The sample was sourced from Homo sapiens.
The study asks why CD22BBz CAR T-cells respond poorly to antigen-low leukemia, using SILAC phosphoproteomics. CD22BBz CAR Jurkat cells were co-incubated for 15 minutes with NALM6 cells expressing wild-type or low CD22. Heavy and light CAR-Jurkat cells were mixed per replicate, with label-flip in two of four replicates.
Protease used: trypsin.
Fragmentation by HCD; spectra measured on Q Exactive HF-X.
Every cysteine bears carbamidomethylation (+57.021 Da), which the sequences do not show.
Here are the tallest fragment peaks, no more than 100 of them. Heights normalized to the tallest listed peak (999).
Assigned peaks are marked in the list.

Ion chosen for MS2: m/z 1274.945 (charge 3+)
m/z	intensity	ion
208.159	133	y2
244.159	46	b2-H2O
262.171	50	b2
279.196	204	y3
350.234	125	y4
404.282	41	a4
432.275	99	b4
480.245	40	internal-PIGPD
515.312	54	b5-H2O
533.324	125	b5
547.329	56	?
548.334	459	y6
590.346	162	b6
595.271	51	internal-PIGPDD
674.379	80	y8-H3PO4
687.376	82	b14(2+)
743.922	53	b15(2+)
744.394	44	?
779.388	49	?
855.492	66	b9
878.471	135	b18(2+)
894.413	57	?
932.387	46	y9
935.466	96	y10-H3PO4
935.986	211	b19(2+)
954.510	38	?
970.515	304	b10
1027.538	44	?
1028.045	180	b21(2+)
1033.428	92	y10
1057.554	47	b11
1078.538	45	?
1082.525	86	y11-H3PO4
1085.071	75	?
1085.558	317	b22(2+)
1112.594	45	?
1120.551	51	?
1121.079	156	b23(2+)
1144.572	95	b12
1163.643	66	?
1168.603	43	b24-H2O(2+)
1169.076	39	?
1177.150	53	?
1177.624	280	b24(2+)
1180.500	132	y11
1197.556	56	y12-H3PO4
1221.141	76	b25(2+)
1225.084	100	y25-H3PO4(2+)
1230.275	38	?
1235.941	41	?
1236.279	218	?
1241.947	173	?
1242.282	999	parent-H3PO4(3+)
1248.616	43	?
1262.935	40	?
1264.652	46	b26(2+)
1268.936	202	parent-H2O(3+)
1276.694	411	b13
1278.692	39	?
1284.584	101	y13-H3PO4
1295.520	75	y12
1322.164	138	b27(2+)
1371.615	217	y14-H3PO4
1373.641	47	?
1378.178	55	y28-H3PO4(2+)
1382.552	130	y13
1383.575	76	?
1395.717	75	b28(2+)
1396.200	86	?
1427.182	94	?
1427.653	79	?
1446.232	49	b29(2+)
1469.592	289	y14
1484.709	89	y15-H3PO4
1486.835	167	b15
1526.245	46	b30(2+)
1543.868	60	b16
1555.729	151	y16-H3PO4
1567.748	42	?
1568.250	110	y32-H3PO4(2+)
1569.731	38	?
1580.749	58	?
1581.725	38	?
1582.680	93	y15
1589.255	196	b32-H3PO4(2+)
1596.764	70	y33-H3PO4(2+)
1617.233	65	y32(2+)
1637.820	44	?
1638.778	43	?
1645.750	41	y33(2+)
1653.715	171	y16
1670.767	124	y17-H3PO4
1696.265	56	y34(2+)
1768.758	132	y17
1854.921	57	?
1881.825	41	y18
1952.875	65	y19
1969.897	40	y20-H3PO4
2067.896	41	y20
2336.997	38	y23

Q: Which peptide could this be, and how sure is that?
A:
- K(+4)EGITGPPADSSK(+4)PIGPDDAIDALSSDFTCGS(ph)PTAAGK(+4): 99%

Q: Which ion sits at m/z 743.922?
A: The signal at m/z 743.922 corresponds to b15(2+), namely the first 15 residues (KEGITGPPADSSKPI), charge 2+.